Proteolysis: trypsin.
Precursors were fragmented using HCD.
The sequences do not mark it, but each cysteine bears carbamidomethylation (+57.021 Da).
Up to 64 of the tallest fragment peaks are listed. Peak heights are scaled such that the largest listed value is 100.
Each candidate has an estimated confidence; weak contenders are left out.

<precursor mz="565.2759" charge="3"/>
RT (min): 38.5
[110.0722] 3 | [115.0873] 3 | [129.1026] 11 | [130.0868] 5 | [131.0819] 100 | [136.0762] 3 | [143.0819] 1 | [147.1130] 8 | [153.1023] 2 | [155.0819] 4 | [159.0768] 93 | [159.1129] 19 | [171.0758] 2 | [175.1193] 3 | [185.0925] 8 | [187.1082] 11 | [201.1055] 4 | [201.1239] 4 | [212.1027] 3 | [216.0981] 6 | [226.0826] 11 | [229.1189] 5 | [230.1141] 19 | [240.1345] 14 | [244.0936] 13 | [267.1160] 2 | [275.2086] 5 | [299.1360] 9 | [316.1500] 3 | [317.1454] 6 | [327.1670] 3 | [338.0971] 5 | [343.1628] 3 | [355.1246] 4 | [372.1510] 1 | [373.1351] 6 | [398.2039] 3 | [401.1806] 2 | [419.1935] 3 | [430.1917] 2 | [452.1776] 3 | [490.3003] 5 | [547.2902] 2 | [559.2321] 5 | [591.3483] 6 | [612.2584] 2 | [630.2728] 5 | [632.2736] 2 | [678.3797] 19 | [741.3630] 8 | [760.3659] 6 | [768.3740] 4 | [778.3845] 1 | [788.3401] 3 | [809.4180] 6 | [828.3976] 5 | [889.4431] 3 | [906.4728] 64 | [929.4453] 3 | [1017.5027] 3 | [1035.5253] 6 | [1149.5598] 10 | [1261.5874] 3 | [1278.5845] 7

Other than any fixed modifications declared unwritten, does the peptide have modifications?
No, nothing to report.

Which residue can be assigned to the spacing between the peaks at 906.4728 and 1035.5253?
The gap is 129.0525, which matches glutamate (E), residue mass 129.0426.

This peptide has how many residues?
A total of 16 residues.

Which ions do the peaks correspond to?
147.1130 y1 +K | 275.2086 y2 +K | 490.3003 y4 +SQ | 591.3483 y5 +T | 678.3797 y6 +S | 809.4180 y7 +M | 906.4728 y8 +P | 1035.5253 y9 +E | 1149.5598 y10 +N | 768.3740 y14++ | 159.0768 b2 +SA | 230.1141 b3 +A | 317.1454 b4 +S | 788.3401 b8 | 129.1026 y1-H2O | 130.0868 y1-NH3 | 889.4431 y8-NH3 | 1017.5027 y9-H2O | 1261.5874 y11-NH3 | 212.1027 b3-H2O | 299.1360 b4-H2O | 398.2039 b5-H2O | 131.0819 a2 | 115.0873 internal AA-CO | 143.0819 internal AA | 159.1129 internal SV-CO | 187.1082 internal SV | 201.1239 internal VE-CO | 216.0981 internal SQ | 226.0826 internal EN-H2O | 229.1189 internal VE | 244.0936 internal EN | 316.1500 internal SVE | 343.1628 internal VEN | 355.1246 internal ENE-H2O | 373.1351 internal ENE | 430.1917 internal SVEN | 632.2736 internal PMSTSQ

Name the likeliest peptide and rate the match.
SAASVENEPMSTSQKK - 99%

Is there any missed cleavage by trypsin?
The enzyme failed to cut after K15, giving a count of 1.

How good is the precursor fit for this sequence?
A theoretical m/z of 565.2736 puts the error at +4.1 ppm.

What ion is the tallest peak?
The identity of the m/z 131.0819 peak is a2: the first 2 residues (SA), charge 1+, minus CO.